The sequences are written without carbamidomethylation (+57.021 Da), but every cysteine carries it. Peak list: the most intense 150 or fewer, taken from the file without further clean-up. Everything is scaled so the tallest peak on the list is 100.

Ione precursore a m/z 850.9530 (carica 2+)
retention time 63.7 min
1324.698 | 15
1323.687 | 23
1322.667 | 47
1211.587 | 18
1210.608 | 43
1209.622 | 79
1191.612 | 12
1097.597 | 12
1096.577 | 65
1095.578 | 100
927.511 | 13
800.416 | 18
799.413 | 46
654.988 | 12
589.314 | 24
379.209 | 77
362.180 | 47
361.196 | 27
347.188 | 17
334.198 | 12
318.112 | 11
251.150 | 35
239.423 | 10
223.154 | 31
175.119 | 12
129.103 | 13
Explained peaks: 175.119 [y1+], 799.413 [y6+], 1095.578 [y9+], 1209.622 [y10+], 379.209 [b3+], 361.196 [b3-H2O+], 362.180 [b3-NH3+], 589.314 [b5-NH3+], 223.154 [LH-CO internal], 251.150 [LH internal], 800.416 [y6+ iso1], 1096.577 [y9+ iso1]
Proposed peptide: QLHINPAQPNWINR
Est. probability: 0.90
Calculated monoisotopic mass: 1699.8907 Da
Precursor mass error: +0.5 ppm
Matched intensity: 69%
Backbone bonds with an ion: 5 of 13
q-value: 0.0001
Taxon: Streptococcus pneumoniae
Order not shown by the fragments: Q1-H3, P6-Q8, P9-N13

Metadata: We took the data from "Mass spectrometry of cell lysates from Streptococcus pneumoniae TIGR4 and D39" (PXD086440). Species listed for the study: Streptococcus pneumoniae TIGR4 and Streptococcus pneumoniae D39. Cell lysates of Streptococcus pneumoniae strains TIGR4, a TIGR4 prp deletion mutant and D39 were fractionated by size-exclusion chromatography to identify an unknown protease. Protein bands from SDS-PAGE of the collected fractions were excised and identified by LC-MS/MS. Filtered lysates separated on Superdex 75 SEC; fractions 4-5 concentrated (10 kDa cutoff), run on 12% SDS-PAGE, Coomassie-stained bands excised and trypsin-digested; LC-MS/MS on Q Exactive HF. Conditions of this sample: strain: TIGR4; genotype: wild type; material: cell lysate; extract: size-exclusion fractions 4-5, >10 kDa, SDS-PAGE band. Digestion: trypsin. The experiment used Q Exactive HF as its mass spectrometer.